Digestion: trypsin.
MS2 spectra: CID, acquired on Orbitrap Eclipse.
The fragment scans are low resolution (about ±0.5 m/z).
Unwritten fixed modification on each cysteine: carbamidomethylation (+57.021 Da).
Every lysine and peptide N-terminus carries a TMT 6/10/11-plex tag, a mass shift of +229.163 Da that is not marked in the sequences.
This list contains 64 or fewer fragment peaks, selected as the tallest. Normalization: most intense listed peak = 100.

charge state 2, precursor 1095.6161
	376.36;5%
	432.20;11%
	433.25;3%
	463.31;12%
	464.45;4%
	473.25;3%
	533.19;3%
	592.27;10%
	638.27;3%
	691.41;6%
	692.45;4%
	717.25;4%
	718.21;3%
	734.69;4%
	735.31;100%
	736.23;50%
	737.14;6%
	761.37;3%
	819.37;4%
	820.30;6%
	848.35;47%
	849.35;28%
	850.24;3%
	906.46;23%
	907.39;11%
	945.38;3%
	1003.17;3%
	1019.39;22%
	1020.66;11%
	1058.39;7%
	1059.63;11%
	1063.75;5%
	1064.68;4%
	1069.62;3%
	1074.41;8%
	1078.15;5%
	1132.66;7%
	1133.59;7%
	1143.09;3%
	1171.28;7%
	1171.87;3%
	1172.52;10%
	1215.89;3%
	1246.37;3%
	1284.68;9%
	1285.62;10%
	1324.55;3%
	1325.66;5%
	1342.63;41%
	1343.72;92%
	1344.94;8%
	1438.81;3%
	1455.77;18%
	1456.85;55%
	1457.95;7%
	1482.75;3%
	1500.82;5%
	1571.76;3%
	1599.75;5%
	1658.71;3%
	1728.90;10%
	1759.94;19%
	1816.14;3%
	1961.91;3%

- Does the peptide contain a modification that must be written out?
  Negative.

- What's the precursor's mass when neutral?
  Applying (m/z − 1.00728) × 2 yields 2189.218 Da.

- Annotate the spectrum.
  y1 = 376.36 | y2 = 463.31 | y3 = 592.27 | y4 = 691.41 | y5 = 819.37 | y6 = 906.46 | y7 = 1019.39 | y8 = 1132.66 | y10 = 1342.63 | y11 = 1455.77 | b2 = 432.20 | b3 = 533.19 | b5 = 735.31 | b6 = 848.35 | b7 = 945.38 | b8 = 1058.39 | b10 = 1284.68 | y10-17 = 1325.66 | y11-17 = 1438.81 | b5-18 = 717.25 | b12-17 = 1482.75 | a6 = 820.30 | a11 = 1343.72 | b2 13C = 433.25 | y2 13C = 464.45 | b5 13C = 736.23 | b6 13C = 849.35 | y6 13C = 907.39

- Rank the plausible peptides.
  SDTSDIPLLLSQVESK
Estimated confidence: 99%